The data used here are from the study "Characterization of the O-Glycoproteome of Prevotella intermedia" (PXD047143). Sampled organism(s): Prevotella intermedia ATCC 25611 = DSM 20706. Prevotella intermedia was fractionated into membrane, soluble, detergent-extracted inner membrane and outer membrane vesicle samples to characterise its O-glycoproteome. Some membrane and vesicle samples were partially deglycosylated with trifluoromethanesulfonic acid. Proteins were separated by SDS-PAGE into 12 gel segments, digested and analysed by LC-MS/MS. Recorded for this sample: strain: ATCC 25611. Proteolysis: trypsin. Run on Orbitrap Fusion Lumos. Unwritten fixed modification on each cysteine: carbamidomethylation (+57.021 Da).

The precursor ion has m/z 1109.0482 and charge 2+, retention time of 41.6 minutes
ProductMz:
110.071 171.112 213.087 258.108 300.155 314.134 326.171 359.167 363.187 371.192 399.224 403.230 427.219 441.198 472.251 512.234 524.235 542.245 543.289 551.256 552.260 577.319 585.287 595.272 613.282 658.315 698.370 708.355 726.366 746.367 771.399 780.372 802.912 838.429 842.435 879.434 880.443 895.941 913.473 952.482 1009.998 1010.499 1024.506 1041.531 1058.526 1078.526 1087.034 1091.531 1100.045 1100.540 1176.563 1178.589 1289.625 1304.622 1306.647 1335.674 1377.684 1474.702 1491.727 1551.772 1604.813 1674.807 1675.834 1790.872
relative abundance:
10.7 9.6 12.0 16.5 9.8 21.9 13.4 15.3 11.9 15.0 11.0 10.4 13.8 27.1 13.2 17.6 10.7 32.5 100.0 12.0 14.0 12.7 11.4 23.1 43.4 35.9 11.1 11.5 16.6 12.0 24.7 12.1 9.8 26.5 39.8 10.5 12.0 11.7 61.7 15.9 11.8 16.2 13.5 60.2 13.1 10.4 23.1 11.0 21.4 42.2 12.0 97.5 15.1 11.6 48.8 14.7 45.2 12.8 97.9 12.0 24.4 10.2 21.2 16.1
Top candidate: TPDLDAINAQHQAALDALN(-17.03)SR (moderate)
Precursor neutral mass: 2216.082 Da
Marked peaks: 543.289 = y5, 1491.727 = y14, 1178.589 = y11, 913.473 = y9, 1041.531 = y10, 1306.647 = y12, 1377.684 = y13, 613.282 = b6, 1100.540 = prec-NH3 2+, 842.435 = y8, 658.315 = y6, 542.245 = b5, 441.198 = int. PDLD, 838.429 = y16 2+, 771.399 = y7, 1604.813 = y15, 595.272 = b6-H2O, 314.134 = b3, 1100.045 = prec-H2O 2+, 512.234 = int. PDLDA, 726.366 = b7, 1010.499 = y19 2+ M+1, 1790.872 = y17, 952.482 = y18 2+, 359.167 = y3, 1289.625 = y12-NH3, 371.192 = int. AALD, 427.219 = b4, 1024.506 = y10-NH3, 326.171 = int. PDL, 472.251 = y4, 1058.526 = y20 2+, 1474.702 = y14-NH3, 746.367 = y14 2+, 213.087 = int. PD, 1176.563 = b11, 1009.998 = y19 2+, 895.941 = y17 2+, 1304.622 = b12, 708.355 = b7-H2O, 585.287 = a6, 698.370 = a7, 399.224 = a4, 524.235 = b5-H2O, 110.071 = imm H, 1674.807 = b16, 300.155 = int. LDA, 802.912 = y15 2+, 171.112 = a2